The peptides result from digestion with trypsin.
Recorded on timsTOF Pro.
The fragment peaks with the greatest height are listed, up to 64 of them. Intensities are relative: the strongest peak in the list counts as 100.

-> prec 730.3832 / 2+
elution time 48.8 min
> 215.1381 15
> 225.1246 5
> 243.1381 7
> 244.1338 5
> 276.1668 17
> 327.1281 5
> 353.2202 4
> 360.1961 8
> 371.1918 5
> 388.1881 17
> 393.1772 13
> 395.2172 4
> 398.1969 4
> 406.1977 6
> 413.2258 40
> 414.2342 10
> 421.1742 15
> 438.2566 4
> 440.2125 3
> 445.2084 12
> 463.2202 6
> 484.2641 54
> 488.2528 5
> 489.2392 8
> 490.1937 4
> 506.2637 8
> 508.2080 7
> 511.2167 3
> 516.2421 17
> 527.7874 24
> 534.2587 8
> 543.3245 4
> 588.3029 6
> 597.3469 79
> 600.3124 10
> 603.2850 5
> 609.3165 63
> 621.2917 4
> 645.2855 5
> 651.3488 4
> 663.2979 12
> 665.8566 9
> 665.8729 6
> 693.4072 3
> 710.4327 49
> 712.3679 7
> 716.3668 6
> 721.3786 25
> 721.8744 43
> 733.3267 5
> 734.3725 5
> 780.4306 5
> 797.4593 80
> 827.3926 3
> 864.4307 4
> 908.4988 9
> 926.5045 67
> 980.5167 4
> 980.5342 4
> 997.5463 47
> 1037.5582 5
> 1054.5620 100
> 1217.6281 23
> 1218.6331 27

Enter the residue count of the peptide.
Its length is 13 residues.

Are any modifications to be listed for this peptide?
The answer is no.

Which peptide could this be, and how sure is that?
ELYGAESLLAHTR (0.99)

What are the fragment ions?
215.1381 = a2, 225.1246 = b2-H2O, 243.1381 = b2, 276.1668 = y2, 388.1881 = b3-H2O, 395.2172 = y3-H2O, 406.1977 = b3, 413.2258 = y3, 421.1742 = internal YGAE, 445.2084 = b4-H2O, 463.2202 = b4, 484.2641 = y4, 506.2637 = a5, 516.2421 = b5-H2O, 527.7874 = y10 2+, 534.2587 = b5, 597.3469 = y5, 600.3124 = y11-H2O 2+, 609.3165 = y11 2+, 645.2855 = b6-H2O, 663.2979 = b6, 665.8566 = y12 2+, 693.4072 = y6-NH3, 710.4327 = y6, 721.3786 = parent-H2O 2+, 721.8744 = parent-NH3 2+, 780.4306 = y7-NH3, 797.4593 = y7, 908.4988 = y8-H2O, 926.5045 = y8, 980.5167 = y9-NH3, 997.5463 = y9, 1054.5620 = y10, 1217.6281 = y11, 1218.6331 = y11 iso1